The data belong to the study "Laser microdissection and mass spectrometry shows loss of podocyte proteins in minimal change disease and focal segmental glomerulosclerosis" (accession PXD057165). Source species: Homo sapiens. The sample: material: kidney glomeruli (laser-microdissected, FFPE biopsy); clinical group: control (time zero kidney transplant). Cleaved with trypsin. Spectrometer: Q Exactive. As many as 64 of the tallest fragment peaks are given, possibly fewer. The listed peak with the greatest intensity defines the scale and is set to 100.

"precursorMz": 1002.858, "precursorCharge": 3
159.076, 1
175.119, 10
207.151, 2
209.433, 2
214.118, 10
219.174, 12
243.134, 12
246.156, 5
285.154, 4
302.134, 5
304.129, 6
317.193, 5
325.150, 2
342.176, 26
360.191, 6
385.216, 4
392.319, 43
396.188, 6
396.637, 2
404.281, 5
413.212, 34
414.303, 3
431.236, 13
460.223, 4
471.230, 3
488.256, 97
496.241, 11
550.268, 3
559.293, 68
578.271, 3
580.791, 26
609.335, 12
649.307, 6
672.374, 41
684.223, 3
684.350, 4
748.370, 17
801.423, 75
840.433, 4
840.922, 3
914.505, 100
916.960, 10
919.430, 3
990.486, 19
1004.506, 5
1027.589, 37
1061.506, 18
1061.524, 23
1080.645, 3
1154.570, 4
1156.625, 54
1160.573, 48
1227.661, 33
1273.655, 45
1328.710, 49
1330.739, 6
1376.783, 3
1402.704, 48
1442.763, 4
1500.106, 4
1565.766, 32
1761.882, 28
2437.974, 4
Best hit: [+57.0215]-VGAGAPVYM[+15.9949]AAVLEYLTAEILELAGNAAR
Confidence: 0.45
Identified fragments: 175.119 = y1 | 246.156 = y2 | 317.193 = y3 | 431.236 = y4 | 488.256 = y5 | 559.293 = y6 | 672.374 = y7 | 801.423 = y8 | 914.505 = y9 | 1027.589 = y10 | 1156.625 = y11 | 1227.661 = y12 | 1328.710 = y13 | 214.118 = b2 | 285.154 = b3 | 342.176 = b4 | 413.212 = b5 | 609.335 = b7 | 919.430 = b9 | 1061.506 = b11 | 1160.573 = b12 | 1273.655 = b13 | 1402.704 = b14 | 1565.766 = b15 | 471.230 = y5-NH3 | 1761.882 = b17-H2O | 385.216 = a5 | 243.134 = internal LE | 302.134 = internal TAE | 360.191 = internal PVY